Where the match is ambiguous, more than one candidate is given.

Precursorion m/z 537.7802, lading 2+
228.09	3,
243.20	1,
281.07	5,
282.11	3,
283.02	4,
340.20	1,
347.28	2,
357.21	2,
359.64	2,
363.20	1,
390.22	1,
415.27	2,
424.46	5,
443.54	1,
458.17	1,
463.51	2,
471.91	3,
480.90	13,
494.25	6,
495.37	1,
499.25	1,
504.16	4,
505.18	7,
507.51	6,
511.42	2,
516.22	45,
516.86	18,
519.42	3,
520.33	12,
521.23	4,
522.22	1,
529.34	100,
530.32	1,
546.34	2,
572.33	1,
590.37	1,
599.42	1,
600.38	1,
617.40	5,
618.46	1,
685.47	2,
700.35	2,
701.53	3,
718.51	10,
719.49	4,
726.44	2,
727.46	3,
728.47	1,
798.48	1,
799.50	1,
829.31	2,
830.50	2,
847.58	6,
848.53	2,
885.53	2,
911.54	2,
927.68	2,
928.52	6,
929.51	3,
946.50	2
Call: [Carbamyl]-ALETARNEK [high]
Elemental formula: C43H75N15O17 | Monoisotopic mass: 1073.5465 Da | Share of listed intensity explained: 20% | Backbone bonds with an ion: 6 of 8 | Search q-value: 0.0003 | From protein: Isoleucine--tRNA ligase (ileS, Q45477) | Position in protein: 812-820 | Organism: Bacillus subtilis | Order taken from the database: R6-E8
Peak annotations:
m/z 546.34: y4
m/z 617.40: y5
m/z 718.51: y6
m/z 847.58: y7
m/z 424.46: y7(2+)
m/z 480.90: y8(2+)
m/z 228.09: b2
m/z 928.52: b8
m/z 700.35: y6-H2O
m/z 830.50: y7-NH3
m/z 911.54: b8-NH3
m/z 618.46: y5 isotope
m/z 719.49: y6 isotope
m/z 848.53: y7 isotope
m/z 929.51: b8 isotope

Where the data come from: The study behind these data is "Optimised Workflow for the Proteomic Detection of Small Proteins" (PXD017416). The sample was prepared from Bacillus subtilis subsp. subtilis str. 168. The sample: strain: 168 trp+; material: cells; extract: Lys-C digest; method: LTQ Orbitrap Elite, CID. The technique used to fragment the peptides was CID. Low-resolution MS/MS; allow 0.5 m/z on fragment masses.